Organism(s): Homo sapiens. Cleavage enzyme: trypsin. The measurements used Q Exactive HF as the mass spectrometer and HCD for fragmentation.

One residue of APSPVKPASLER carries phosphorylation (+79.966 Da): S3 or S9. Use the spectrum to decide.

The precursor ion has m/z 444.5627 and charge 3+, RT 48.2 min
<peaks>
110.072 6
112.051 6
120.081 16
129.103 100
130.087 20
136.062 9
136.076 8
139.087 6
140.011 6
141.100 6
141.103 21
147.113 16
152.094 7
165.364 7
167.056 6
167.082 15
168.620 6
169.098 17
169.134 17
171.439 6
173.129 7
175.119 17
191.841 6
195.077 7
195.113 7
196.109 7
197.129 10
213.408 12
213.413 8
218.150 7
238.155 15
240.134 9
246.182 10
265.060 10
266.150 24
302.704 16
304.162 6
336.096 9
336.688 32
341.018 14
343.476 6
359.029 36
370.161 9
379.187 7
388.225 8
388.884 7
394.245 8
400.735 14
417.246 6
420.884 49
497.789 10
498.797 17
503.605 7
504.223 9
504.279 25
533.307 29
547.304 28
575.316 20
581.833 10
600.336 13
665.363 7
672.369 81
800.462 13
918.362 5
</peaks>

Ion evidence (y6^2 at 336.688, y4 at 504.279 and y6 at 672.369) fits S3, not S9. The modified residue is S3: APS[Phospho]PVKPASLER.

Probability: 0.99
Peak annotations: 141.103 (a2); 169.098 (b2); 175.119 (y1); 304.162 (y2); 336.096 (b3); 336.688 (y6^2); 379.187 (b7^2); 400.735 (y7^2); 417.246 (y3); 420.884 (y11^3); 498.797 (y9^2); 504.279 (y4); 533.307 (y10-H3PO4^2); 575.316 (y5); 581.833 (y11-H3PO4^2); 672.369 (y6); 800.462 (y7)